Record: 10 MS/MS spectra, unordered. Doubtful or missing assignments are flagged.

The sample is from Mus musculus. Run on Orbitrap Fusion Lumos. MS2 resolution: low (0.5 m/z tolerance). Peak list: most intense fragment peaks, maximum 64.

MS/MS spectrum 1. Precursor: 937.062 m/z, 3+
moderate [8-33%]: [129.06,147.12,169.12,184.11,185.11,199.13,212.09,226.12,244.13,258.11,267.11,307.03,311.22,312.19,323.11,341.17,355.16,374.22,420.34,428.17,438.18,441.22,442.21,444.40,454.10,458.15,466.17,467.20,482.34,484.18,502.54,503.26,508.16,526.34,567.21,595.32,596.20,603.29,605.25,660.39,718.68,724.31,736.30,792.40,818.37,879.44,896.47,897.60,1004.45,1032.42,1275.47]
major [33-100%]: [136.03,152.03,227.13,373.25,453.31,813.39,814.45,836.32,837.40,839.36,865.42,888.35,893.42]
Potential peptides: unassigned

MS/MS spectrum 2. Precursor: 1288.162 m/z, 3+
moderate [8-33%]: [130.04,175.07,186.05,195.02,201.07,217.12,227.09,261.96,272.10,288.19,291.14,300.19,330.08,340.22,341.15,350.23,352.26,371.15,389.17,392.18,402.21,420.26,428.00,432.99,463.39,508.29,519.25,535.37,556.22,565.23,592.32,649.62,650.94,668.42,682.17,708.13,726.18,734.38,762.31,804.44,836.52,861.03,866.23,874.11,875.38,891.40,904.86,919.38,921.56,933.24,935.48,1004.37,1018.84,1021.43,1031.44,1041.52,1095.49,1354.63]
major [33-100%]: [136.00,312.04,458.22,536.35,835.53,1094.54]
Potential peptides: no confident match

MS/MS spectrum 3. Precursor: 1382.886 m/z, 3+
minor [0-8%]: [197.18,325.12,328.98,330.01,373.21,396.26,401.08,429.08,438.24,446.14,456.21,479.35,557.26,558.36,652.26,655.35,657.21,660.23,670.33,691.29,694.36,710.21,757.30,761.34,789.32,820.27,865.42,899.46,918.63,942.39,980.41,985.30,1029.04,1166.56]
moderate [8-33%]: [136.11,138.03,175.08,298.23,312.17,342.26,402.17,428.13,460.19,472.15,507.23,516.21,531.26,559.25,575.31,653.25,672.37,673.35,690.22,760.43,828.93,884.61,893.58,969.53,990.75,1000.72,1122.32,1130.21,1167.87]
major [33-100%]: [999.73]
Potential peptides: unknown

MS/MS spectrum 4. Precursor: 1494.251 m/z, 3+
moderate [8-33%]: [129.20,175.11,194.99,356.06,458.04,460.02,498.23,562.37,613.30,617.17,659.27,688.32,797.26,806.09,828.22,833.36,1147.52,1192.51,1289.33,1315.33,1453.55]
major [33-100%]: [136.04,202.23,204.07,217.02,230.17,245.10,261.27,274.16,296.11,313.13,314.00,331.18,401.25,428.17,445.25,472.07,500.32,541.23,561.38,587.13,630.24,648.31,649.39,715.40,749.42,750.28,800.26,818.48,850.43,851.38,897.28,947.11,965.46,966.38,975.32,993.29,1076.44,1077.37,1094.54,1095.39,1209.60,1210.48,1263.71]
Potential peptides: not identified

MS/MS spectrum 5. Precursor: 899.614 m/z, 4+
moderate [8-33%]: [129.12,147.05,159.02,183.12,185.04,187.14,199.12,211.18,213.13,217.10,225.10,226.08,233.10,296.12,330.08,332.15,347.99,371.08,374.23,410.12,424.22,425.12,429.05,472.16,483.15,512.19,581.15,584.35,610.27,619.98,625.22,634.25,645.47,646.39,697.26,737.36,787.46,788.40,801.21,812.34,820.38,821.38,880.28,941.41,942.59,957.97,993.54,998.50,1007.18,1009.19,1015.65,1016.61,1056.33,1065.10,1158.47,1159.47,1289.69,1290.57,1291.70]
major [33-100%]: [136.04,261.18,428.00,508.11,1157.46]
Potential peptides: unassigned

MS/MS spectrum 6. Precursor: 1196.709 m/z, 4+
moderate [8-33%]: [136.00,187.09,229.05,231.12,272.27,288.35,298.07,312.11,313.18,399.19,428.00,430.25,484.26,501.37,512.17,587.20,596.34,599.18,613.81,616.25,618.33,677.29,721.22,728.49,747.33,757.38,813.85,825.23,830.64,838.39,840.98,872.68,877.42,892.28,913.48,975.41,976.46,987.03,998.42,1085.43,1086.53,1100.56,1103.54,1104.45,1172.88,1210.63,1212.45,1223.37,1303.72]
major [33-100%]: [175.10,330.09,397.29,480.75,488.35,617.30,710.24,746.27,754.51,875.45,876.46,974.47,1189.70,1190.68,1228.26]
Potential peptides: unassigned

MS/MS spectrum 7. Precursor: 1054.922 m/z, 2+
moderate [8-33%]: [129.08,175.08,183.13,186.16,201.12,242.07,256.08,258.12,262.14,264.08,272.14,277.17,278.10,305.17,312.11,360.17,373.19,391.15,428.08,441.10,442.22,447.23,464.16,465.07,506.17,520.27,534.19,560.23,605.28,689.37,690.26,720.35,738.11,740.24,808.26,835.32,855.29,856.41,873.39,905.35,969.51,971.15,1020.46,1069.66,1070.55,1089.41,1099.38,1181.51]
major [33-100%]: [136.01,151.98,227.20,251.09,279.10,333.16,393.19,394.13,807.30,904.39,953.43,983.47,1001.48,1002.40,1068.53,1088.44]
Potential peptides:
* DYNASASTISPPS[Phospho]SMEEDK | 0.45
* DYNASASTISPPSS[Phospho]MEEDK | 0.45
The site of the modification is ambiguous.
Marked peaks for the leading candidate: 262.14 y2 +DK | 391.15 y3 +E | 520.27 y4 +E | 905.35 y7 +S[Phospho]SM | 1002.40 y8 +P | 1099.38 y9 +P | 279.10 b2 +DY | 393.19 b3 +N | 464.16 b4 +A | 129.08 y1-H2O | 373.19 y3-H2O | 720.35 y6-H2O | 807.30 y7-H3PO4 | 904.39 y8-H3PO4 | 1001.48 y9-H3PO4 | 1088.44 y10-H3PO4 | 447.23 b4-NH3 | 534.19 b5-NH3 | 605.28 b6-NH3 | 251.09 a2 | 136.01 imm. Y | 808.26 y7-H3PO4 iso1 | 1089.41 y10-H3PO4 iso1

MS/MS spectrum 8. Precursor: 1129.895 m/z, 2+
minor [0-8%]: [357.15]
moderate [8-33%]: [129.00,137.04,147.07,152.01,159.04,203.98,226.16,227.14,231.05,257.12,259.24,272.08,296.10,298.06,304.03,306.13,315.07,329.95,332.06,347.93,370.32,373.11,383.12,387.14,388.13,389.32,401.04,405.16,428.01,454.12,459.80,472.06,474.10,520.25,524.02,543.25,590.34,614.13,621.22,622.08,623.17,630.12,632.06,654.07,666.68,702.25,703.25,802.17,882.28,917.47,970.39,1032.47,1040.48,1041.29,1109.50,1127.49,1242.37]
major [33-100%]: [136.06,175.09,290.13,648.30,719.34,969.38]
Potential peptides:
* DDTS[Phospho]AASSDSDSASYAGADDDR | 0.45
* DDTSAAS[Phospho]SDSDSASYAGADDDR | 0.25
* DDTSAASS[Phospho]DSDSASYAGADDDR | 0.10
* DDTSAASSDS[Phospho]DSASYAGADDDR | 0.10
The site of the modification is ambiguous.
Marked peaks for the leading candidate: 175.09 y1 +R | 290.13 y2 +D | 405.16 y3 +D | 520.25 y4 +D | 648.30 y6 +GA | 719.34 y7 +A | 882.28 y8 +Y | 969.38 y9 +S | 1040.48 y10 +A | 1127.49 y11 +S | 1242.37 y12 +D | 231.05 b2 +DD | 332.06 b3 +T | 387.14 y3-H2O | 702.25 y7-NH3 | 401.04 b4-H3PO4 | 472.06 b5-H3PO4 | 543.25 b6-H3PO4 | 304.03 a3 | 136.06 imm. Y | 703.25 y7-NH3 iso1 | 970.39 y9 iso1 | 1041.29 y10 iso1

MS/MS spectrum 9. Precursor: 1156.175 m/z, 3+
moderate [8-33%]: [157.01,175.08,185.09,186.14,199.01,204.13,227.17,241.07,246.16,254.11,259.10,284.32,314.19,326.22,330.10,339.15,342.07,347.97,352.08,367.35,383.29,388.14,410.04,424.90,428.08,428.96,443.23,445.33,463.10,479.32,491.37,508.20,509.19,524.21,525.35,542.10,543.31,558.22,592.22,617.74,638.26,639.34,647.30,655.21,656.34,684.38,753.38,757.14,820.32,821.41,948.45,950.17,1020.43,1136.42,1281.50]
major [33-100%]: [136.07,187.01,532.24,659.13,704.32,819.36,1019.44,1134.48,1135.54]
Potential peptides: no reliable match

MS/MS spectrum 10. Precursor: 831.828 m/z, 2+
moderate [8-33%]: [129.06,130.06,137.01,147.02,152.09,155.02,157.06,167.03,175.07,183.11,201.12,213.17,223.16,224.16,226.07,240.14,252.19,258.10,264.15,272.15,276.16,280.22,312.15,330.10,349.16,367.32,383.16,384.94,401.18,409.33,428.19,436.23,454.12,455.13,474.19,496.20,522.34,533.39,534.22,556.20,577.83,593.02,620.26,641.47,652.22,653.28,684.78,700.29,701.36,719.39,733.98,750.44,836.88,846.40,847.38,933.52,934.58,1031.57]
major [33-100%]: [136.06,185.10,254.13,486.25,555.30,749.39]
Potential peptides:
* SPS[Phospho]LS[Phospho]PSPPS[Phospho]PIEK | 0.40
* SPSLS[Phospho]PS[Phospho]PPS[Phospho]PIEK | 0.40
* S[Phospho]PSLS[Phospho]PSPPS[Phospho]PIEK | 0.15
The site of the modification is ambiguous.
Marked peaks for the leading candidate: 147.02 y1 +K | 276.16 y2 +E | 486.25 y4 +PI | 653.28 y5 +S[Phospho] | 847.38 y7 +PP | 1031.57 y9 +PS | 185.10 b2 +SP | 129.06 y1-H2O | 258.10 y2-H2O | 555.30 y5-H3PO4 | 749.39 y7-H3PO4 | 933.52 y9-H3PO4 | 167.03 b2-H2O | 254.13 b3-H3PO4 | 534.22 b5-H3PO4 | 157.06 a2 | 556.20 y5-H3PO4 iso1 | 934.58 y9-H3PO4 iso1